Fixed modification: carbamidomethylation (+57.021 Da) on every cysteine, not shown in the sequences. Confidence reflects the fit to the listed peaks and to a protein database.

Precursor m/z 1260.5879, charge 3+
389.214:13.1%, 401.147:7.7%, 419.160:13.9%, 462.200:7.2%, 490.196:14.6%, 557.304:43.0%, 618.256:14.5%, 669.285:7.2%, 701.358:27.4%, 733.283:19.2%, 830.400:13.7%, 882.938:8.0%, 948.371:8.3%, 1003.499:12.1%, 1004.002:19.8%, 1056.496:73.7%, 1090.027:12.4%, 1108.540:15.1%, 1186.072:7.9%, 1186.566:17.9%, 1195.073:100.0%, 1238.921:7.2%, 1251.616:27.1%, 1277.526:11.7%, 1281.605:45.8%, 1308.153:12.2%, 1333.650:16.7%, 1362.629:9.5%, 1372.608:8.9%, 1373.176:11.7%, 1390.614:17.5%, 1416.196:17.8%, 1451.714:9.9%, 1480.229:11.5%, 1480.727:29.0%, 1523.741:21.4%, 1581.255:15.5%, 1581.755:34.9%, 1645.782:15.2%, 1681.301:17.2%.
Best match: no confident match
Precursor neutral mass: 3778.742 Da

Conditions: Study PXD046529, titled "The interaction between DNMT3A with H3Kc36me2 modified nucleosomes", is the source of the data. Organism: Homo sapiens. Sample conditions: material: recombinant DNMT3A1 (1-427) in complex with H3Kc36me2 nucleosomes; treatment: EDC/sulfo-NHS cross-linking; extract: gel bands above DNMT3A1 1-427, tryptic digest. Protein digestion was performed with trypsin. Instrument = Orbitrap Fusion Lumos.